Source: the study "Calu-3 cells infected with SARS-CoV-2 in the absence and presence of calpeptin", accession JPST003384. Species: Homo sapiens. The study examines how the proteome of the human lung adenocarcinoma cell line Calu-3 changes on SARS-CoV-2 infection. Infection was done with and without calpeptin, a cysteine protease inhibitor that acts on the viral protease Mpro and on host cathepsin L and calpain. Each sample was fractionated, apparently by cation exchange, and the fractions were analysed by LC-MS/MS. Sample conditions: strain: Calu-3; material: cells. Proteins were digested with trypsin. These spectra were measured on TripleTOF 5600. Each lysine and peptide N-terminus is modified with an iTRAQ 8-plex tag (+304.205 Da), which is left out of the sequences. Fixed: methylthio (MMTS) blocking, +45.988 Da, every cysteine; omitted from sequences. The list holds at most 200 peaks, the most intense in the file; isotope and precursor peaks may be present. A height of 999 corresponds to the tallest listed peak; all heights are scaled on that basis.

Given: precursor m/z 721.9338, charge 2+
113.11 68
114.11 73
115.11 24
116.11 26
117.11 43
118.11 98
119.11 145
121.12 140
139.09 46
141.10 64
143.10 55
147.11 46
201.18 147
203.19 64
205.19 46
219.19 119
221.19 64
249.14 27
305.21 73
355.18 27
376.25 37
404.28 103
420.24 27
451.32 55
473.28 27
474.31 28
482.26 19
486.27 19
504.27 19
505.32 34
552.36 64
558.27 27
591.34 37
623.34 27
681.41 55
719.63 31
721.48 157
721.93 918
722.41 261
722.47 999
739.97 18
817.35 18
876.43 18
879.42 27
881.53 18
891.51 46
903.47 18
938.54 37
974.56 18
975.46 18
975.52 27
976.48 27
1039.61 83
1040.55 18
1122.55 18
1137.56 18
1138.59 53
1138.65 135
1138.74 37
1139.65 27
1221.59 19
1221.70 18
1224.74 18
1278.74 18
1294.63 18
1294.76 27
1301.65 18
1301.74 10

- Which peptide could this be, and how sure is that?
  VTGSLETK, confident

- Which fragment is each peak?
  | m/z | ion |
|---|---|
| 113.11 | reporter |
| 114.11 | reporter |
| 115.11 | reporter |
| 116.11 | reporter |
| 117.11 | reporter |
| 118.11 | reporter |
| 119.11 | reporter |
| 121.12 | reporter |
| 404.28 | b1 |
| 451.32 | y1 |
| 552.36 | y2 |
| 681.41 | y3 |
| 721.93 | precursor(2+) |
| 881.53 | y5 |
| 891.51 | b6 |
| 938.54 | y6 |
| 974.56 | b7-H2O |
| 1039.61 | y7 |

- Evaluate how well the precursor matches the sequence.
  A theoretical m/z of 721.9374 puts the error at -4.9 ppm.